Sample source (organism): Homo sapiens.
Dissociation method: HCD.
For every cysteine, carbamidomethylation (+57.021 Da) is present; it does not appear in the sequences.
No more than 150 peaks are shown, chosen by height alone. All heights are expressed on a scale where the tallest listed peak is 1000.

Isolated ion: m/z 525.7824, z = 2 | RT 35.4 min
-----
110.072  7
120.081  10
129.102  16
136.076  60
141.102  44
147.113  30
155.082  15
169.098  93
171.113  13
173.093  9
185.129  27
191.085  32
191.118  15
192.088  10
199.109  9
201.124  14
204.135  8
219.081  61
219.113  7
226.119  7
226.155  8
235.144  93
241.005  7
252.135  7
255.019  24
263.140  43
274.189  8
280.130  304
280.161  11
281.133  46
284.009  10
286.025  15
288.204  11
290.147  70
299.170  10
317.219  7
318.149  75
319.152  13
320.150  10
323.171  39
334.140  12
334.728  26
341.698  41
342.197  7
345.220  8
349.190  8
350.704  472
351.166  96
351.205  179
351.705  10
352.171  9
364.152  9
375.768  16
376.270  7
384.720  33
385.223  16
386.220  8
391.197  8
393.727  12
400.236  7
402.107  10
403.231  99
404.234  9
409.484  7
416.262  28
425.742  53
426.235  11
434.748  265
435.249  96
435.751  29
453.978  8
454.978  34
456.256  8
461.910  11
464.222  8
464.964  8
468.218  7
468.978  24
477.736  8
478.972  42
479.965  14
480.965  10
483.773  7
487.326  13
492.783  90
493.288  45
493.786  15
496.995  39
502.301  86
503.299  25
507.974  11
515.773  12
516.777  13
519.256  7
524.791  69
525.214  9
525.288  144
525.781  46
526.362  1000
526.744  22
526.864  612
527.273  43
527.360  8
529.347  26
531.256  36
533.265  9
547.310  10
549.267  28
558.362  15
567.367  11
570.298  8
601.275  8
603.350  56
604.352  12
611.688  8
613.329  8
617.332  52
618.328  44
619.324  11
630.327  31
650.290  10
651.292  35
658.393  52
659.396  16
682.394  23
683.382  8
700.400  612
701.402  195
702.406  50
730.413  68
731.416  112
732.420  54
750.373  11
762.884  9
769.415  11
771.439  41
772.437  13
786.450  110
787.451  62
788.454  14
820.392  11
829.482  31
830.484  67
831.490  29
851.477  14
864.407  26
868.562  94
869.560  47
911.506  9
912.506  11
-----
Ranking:
* [Gln->pyro-Glu]-QAPAPTVIRD, probability 99%
Elemental formula: C46H75N13O15
Error: -0.3 ppm
Taxon: Homo sapiens
Precursor neutral mass: 1049.550 Da
Peak identities: 290.147 (y2), 403.231 (y3), 502.301 (y4), 603.350 (y5), 700.400 (y6), 350.704 (y6(2+)), 771.439 (y7), 386.220 (y7(2+)), 434.748 (y8(2+)), 280.130 (b3), 351.166 (b4), 549.267 (b6), 385.223 (y3-H2O), 682.394 (y6-H2O), 683.382 (y6-NH3), 341.698 (y6-H2O(2+)), 425.742 (y8-H2O(2+)), 426.235 (y8-NH3(2+)), 334.140 (b4-NH3), 531.256 (b6-H2O), 630.327 (b7-H2O), 155.082 (a2), 252.135 (a3), 323.171 (a4), 516.777 (p-H2O(2+)), 525.781 (p(2+)), 141.102 (internal-AP-CO), 169.098 (internal-AP), 171.113 (internal-PT-CO), 199.109 (internal-PT), 201.124 (internal-TV), 567.367 (internal-PTVIR), 281.133 (b3 iso1), 342.197 (y6-H2O(2+) iso1), 351.205 (y6(2+) iso1), 351.705 (y6(2+) iso2), 352.171 (b4 iso1), 404.234 (y3 iso1), 435.249 (y8(2+) iso1), 435.751 (y8(2+) iso2), 503.299 (y4 iso1), 604.352 (y5 iso1), 701.402 (y6 iso1), 702.406 (y6 iso2), 772.437 (y7 iso1)
Apparently also in the isolation window: YVQELAAVR (2+, m/z 524.80): 263.140 (b2), 274.189 (y2), 391.197 (b3), 416.262 (y4), 529.347 (y5), 658.393 (y6), 786.450 (y7)